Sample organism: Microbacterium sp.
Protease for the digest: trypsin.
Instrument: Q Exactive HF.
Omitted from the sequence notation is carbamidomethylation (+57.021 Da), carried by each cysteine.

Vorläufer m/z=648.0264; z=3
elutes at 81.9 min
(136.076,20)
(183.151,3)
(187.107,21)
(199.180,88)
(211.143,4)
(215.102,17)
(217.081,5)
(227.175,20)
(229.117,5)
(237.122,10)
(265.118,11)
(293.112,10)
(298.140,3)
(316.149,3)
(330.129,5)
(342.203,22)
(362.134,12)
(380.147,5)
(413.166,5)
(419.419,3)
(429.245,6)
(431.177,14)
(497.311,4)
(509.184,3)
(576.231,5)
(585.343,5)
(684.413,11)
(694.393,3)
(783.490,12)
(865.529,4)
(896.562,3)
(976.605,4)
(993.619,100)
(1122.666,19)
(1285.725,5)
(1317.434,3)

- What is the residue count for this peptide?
  Peptide length = 17 residues.

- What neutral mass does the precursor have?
  1941.057 Da, calculated as (m/z − 1.00728) × 3.

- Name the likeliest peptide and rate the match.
  1) LIDVDTYEPLVVRPNAK: 0.99

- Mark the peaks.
  136.076	Imm-Y
183.151	PL-CO internal
187.107	DV-CO internal
199.180	a2
211.143	PL internal
215.102	DV internal
217.081	DT internal
227.175	b2
229.117	ID internal
237.122	TY-CO internal
265.118	TY internal
293.112	YE internal
298.140	VDT-H2O internal
316.149	VDT internal
330.129	DVD internal
342.203	b3
362.134	DTY-H2O internal
380.147	DTY internal
429.245	y4
431.177	DVDT internal
497.311	y9++
509.184	DTYE internal
585.343	y5
684.413	y6
783.490	y7
896.562	y8
976.605	y9-NH3
993.619	y9
1122.666	y10
1285.725	y11

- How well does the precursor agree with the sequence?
  The expected m/z is 648.0263, making the error +0.1 ppm.